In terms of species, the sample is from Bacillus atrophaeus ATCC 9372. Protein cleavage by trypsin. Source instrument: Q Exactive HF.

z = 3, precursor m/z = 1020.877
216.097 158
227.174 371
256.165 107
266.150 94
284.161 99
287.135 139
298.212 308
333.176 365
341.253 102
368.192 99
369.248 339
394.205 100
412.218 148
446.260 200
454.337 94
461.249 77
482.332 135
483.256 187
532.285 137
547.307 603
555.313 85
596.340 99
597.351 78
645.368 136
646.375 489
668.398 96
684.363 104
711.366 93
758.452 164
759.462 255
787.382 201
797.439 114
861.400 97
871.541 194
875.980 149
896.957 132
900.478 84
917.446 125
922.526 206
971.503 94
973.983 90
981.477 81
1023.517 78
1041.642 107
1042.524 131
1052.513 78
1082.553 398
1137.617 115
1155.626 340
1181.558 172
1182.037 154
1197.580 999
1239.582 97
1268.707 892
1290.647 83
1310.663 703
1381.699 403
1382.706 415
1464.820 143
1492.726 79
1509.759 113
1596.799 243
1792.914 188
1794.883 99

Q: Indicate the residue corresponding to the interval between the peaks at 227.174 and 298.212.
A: The step is 71.038; alanine (A) has residue mass 71.037 and matches it.

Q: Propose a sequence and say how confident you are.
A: LLAAIDAEKTELPVSQAIDC(cam)YIVTLGEK, firm, 99%

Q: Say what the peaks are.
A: y3 +GEK (333.176), y4 +L (446.260), y5 +T (547.307), y6 +V (646.375), y7 +I (759.462), y8 +Y (922.526), y9 +C(cam) (1082.553), y10 +D (1197.580), y11 +I (1310.663), y12 +A (1381.699), y13 +Q (1509.759), y14 +S (1596.799), y16 +PV (1792.914), y16++ (896.957), b2 +LL (227.174), b3 +A (298.212), b4 +A (369.248), b5 +I (482.332), b7 +DA (668.398), b8 +E (797.439), b11 +KTE (1155.626), b12 +L (1268.707), b14 +PV (1464.820), b17++ +SQA (875.980), y13-NH3 (1492.726), b11-H2O (1137.617), a4 (341.253), a5 (454.337), internal-SQ (216.097), internal-LAA (256.165), internal-PVS-H2O (266.150), internal-PVS (284.161), internal-SQA (287.135), internal-PVSQ (412.218), internal-PVSQA (483.256), internal-PVSQAI (596.340), y12 M+1 (1382.706)

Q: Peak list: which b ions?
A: b2, b3, b4, b5, b7, b8, b11, b12, b14 and b17.